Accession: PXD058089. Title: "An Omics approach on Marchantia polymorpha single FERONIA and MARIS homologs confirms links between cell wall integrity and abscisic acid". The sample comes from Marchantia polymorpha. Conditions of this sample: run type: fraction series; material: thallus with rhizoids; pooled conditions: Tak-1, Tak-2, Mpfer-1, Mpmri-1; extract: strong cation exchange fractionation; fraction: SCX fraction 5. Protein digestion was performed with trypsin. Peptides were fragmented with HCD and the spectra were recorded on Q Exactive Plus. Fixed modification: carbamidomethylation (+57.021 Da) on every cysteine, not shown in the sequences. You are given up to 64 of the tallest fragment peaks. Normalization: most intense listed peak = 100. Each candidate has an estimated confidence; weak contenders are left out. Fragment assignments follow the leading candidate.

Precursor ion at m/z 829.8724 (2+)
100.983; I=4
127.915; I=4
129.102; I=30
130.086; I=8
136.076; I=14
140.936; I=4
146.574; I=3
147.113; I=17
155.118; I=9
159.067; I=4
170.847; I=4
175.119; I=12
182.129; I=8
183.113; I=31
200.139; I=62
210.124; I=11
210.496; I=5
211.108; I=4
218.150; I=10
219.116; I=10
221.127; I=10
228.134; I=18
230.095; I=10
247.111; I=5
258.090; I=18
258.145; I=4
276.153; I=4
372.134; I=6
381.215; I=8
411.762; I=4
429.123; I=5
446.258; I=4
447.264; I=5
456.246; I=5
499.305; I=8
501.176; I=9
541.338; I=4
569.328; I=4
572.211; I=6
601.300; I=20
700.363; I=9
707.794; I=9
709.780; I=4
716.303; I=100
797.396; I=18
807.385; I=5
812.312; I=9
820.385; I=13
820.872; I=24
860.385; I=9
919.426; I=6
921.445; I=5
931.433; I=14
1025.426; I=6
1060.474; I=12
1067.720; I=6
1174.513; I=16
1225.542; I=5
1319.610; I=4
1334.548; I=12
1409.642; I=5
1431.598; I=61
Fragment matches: y1 at 147.113, y2 at 218.150, y3 at 381.215, y5 at 601.300, y6 at 700.363, y7 at 860.385, y8 at 931.433, y9 at 1060.474, y10 at 1174.513, y11 at 1334.548, y12 at 1431.598, y12^2+ at 716.303, b2 at 228.134, y1-H2O at 129.102, y1-NH3 at 130.086, y12-NH3^2+ at 707.794, b2-H2O at 210.124, b2-NH3 at 211.108, a2 at 200.139, precursor-H2O^2+ at 820.872, internal-PC-CO at 230.095, internal-PC at 258.090, internal-PCN at 372.134, internal-PCNE at 501.176, internal-PCNEA at 572.211, immonium Y at 136.076
Potential peptides:
* QVPCNEACVGYYAK [0.99]
Molecular formula: C71H107N19O23S2 | Share of listed intensity explained: 67% | Bonds covered: 11 of 13 | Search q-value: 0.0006 | Protein match: glutamate synthase (ferredoxin) (AXG93_3217s1470, A0A176VWF3) | Location: 235-248 | Residues whose order the peaks leave open: Q1-V2, G10-Y11